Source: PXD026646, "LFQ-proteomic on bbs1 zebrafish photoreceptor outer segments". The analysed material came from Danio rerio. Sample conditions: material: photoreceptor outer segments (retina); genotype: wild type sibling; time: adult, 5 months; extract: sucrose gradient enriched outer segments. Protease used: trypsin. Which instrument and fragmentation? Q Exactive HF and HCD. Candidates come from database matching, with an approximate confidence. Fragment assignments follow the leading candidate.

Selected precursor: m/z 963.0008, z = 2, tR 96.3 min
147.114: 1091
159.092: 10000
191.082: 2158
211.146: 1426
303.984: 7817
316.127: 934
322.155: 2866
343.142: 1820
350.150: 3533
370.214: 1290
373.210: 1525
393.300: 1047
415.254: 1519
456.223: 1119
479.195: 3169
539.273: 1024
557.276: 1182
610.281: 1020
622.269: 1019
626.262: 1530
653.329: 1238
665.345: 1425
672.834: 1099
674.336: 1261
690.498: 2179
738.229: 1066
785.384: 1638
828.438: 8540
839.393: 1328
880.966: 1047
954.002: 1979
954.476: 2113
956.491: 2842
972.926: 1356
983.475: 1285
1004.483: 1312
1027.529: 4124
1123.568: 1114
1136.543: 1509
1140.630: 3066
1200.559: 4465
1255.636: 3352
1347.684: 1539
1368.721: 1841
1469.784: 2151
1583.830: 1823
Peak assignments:
immonium W: 159.092
b2: 211.146
internal PMN: 343.142
b4: 456.223
b5-H2O: 539.273
b5: 557.276
b6-NH3: 653.329
b7: 785.384
y6: 828.438
p-H2O^2+: 954.002
p-NH3^2+: 954.476
y7: 956.491
y8: 1027.529
y9-NH3: 1123.568
y9: 1140.630
y10: 1255.636
y11: 1368.721
y12: 1469.784
y13: 1583.830
Likeliest peptide: IPMNTLDLAQPIEQWR
Chance of being right: 0.99
Close rivals: none
PTMs: none
Theoretical neutral mass: 1923.9877 Da
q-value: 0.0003
Source protein: Synaptotagmin-2 isoform X1 (syt2a, A0AC58INT1)
Position in protein: 251-266
Organism: Danio rerio
Observed mass: 1923.987 Da
Order not shown by the fragments: I1-P2, P11-R16